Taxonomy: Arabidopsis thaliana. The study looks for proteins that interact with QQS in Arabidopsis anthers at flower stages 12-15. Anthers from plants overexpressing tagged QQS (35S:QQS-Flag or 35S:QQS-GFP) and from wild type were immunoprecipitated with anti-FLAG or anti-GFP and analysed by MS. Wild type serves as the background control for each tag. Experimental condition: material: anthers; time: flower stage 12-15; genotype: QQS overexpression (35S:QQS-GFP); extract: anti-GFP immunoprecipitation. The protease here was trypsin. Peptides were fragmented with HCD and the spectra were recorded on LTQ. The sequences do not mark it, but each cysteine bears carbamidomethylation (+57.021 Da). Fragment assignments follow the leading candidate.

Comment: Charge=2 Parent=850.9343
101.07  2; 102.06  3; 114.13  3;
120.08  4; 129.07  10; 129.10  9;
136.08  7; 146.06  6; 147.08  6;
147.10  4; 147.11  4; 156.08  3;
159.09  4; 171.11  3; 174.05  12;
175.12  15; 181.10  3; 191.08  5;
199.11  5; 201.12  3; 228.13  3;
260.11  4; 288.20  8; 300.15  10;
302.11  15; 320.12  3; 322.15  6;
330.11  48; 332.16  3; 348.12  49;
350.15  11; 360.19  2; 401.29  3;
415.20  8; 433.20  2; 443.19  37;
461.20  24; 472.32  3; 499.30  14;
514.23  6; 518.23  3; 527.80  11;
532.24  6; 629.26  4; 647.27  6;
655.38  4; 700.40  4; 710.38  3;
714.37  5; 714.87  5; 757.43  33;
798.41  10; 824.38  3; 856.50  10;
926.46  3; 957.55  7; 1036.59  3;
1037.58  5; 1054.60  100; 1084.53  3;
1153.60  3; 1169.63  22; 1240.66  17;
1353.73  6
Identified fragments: 102.06 a1, 159.09 imm W, 171.11 internal PT-CO, 175.12 y1, 181.10 internal PT-H2O, 199.11 internal PT, 201.12 internal TV, 288.20 y2, 300.15 internal LAD, 320.12 a2, 330.11 b2-H2O, 332.16 internal W(+31.99)L, 348.12 b2, 401.29 y3, 433.20 a3, 443.19 b3-H2O, 461.20 b3, 472.32 y4, 514.23 b4-H2O, 527.80 y10(2+), 532.24 b4, 629.26 b5-H2O, 647.27 b5, 757.43 y7, 856.50 y8, 957.55 y9, 1036.59 y10-H2O, 1037.58 y10-NH3, 1054.60 y10, 1169.63 y11, 1240.66 y12
Peptide matches: {"EW(+31.99)LADPTVGNNAIIR": "very likely, 90%"}
Formula: C74H117N21O25; Neutral mass: 1699.854 Da; Residues whose order the peaks leave open: E1-W2, G9-N11